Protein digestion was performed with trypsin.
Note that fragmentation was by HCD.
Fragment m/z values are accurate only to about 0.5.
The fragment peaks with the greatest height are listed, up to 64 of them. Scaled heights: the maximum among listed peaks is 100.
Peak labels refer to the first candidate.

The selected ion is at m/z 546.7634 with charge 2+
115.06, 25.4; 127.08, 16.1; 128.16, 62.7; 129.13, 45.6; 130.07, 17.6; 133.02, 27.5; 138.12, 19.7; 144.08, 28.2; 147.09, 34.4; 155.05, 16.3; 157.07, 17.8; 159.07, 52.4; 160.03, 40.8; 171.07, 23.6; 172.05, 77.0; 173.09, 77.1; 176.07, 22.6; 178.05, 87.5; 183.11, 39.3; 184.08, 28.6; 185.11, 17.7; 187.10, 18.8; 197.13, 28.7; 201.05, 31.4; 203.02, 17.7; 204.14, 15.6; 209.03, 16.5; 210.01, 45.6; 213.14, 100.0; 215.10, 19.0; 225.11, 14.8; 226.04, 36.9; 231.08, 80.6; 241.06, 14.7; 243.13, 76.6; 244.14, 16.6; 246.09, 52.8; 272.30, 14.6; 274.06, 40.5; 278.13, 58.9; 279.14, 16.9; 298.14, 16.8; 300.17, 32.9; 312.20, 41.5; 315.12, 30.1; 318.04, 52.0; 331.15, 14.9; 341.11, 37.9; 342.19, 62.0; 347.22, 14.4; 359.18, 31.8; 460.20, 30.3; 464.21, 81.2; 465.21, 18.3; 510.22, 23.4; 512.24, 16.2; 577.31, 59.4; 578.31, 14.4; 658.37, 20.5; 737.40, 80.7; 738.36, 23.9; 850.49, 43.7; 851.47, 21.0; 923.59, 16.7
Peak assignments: 147.09 (y_1 +K), 278.13 (y_2 +M), 464.21 (y_4 +GE), 577.31 (y_5 +I), 737.40 (y_6 +C[+57.0215]), 850.49 (y_7 +I), 172.05 (b_2 +NG), 243.13 (b_3 +A), 155.05 (b_2-NH3), 225.11 (b_3-H2O), 226.04 (b_3-NH3), 144.08 (a_2), 215.10 (a_3), 658.37 (a_7), 465.21 (y_4 M+1), 578.31 (y_5 M+1), 738.36 (y_6 M+1), 851.47 (y_7 M+1)
Matches:
- NGAIC[+57.0215]IGEMK	secure, 99%
Bond coverage: 7 of 9
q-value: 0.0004
Residues whose order the peaks leave open: N1-G2, G7-E8